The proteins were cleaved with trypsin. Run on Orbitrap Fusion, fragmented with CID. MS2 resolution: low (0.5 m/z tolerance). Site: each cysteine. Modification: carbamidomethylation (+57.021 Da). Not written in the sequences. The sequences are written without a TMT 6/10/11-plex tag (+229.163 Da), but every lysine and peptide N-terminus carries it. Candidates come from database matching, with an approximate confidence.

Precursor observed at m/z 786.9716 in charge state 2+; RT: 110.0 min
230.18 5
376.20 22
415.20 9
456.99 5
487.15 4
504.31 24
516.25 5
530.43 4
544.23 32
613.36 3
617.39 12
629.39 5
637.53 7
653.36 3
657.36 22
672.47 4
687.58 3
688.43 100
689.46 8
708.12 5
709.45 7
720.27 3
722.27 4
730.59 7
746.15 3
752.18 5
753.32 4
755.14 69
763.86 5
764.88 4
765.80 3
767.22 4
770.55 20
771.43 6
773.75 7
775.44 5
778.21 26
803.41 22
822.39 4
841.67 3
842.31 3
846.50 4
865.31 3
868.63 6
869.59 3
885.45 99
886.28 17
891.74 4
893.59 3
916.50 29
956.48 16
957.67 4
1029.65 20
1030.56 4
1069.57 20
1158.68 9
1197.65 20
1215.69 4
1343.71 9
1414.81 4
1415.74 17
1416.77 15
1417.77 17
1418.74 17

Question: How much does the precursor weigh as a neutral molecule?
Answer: Result 1571.929 Da; calc: (m/z − 1.00728) × 2.

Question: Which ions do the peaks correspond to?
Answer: y1 = 376.20, b2 = 415.20, y2 = 504.31, a3 = 516.25, b3 = 544.23, y3 = 617.39, a4 = 629.39, b4 = 657.36, y4 = 688.43, y4 iso1 = 689.46, b5 = 770.55, b5 iso1 = 771.43, parent-H2O^2 = 778.21, y5 = 803.41, b6 = 885.45, b6 iso1 = 886.28, y6 = 916.50, b7 = 956.48, b7 iso1 = 957.67, y7 = 1029.65, y7 iso1 = 1030.56, b8 = 1069.57, y8 = 1158.68, b9 = 1197.65

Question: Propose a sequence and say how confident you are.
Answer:
1) GQEILDALQK	0.99

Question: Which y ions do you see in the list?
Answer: y1, y2, y3, y4, y5, y6, y7 and y8.